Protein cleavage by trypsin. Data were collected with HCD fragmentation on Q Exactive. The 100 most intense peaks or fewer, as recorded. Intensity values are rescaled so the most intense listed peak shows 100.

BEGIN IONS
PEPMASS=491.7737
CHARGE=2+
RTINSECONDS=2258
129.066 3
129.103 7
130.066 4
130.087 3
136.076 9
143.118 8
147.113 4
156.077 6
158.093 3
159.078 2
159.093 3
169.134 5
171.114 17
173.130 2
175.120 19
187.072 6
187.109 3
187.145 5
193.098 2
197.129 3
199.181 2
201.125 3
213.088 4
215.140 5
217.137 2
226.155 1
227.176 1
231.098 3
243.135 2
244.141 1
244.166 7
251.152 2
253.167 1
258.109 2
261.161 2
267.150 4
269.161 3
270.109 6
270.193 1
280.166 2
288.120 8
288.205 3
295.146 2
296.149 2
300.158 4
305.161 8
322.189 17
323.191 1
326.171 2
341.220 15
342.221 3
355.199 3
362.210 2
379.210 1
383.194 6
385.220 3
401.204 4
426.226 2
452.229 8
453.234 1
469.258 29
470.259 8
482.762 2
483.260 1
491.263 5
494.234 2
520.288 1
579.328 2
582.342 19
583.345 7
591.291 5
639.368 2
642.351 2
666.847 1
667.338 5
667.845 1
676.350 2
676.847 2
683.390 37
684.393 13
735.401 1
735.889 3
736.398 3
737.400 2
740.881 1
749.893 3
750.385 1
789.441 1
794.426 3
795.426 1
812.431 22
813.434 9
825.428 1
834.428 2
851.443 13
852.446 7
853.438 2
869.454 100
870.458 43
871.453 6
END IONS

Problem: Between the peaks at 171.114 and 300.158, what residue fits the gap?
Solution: A gap of 129.044 fits glutamate (E), residue mass 129.043.

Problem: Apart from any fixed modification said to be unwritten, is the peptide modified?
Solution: No reportable modification.

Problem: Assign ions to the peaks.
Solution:
y1: 175.120
y2: 322.189
y3: 469.258
y4: 582.342
y5: 683.390
y6: 812.431
y7: 869.454
b2: 171.114
b3: 300.158
b4: 401.204
y1-17: 158.093
y2-17: 305.161
y3-17: 452.229
y6-18: 794.426
y7-18: 851.443
y7-18^2: 426.226
b4-18: 383.194
a2: 143.118
int GE-28: 159.078
int GE: 187.072
int TI-28: 187.145
int TI-18: 197.129
int ET-18: 213.088
int TI: 215.140
int ET: 231.098
int IF: 261.161
int FF-28: 267.150
int GET-18: 270.109
int GET: 288.120
int FF: 295.146
int TIF: 362.210
y2 iso1: 323.191
y3-17 iso1: 453.234
y4 iso1: 583.345
y5 iso1: 684.393
y6-18 iso1: 795.426
y6 iso1: 813.434
y7-18 iso1: 852.446
y7 iso1: 870.458

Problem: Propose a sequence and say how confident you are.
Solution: {"IGETIFFR": "99%"}
Likely also present: LRDKQWHLEGSFPVLATEPPK [z=5] - y1 147.113, y2 244.166, b2 270.193, y3 341.220, b3 385.220, y4 470.259, y6 642.351